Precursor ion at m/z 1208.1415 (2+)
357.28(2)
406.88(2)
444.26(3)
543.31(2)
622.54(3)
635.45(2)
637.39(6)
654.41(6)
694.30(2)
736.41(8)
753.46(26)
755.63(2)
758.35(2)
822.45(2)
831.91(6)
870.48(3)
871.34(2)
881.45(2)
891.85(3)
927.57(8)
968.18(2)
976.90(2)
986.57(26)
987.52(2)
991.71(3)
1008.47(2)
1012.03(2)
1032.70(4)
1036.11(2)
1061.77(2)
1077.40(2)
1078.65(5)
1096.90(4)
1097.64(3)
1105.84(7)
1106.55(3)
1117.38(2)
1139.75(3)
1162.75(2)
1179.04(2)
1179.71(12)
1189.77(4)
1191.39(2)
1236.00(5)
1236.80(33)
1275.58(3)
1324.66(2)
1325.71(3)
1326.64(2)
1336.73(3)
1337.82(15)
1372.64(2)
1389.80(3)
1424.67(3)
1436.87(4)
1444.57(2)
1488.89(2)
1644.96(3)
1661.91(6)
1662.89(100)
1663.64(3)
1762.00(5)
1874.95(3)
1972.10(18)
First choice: VMNVPIVPEVTPPDGLYDINPK(+8)
Est. probability: 0.99
PTMs: a heavy SILAC label on K22 | Chemical formula: C104[13C]6H175N23[15N]2O33S | Precursor mass error: +1.6 ppm | Intensity explained: 74% | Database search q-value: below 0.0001 | Source protein: Putative pyruvate, phosphate dikinase regulatory protein (NWMN_1466, A6QHA6) | Location: 171-192 | Protein's organism: Staphylococcus aureus | Neutral mass: 2414.268 Da | Residues whose order the peaks leave open: V1-V4, P8-E9, P13-D14, L16-K22
Peaks accounted for: 444.26: b4, 637.39: b6-NH3, 654.41: b6, 736.41: b7-NH3, 753.46: b7, 822.45: a8, 831.91: y15++, 870.48: y7, 881.45: y16++, 927.57: y8, 986.57: y18++, 1061.77: b10-NH3, 1078.65: b10, 1139.75: y10, 1162.75: b11-NH3, 1179.71: b11, 1236.80: y11, 1337.82: y12, 1436.87: y13, 1488.89: b14, 1644.96: y15-H2O, 1662.89: y15, 1762.00: y16, 1874.95: y17, 1972.10: y18

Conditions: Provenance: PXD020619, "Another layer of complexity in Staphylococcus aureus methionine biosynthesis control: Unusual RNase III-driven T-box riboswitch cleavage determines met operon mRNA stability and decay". Sample source (organism): Staphylococcus aureus subsp. aureus str. Newman. Digest: trypsin. Tandem mass spectra were obtained by CID. Expect fragment mass errors of up to 0.5 m/z.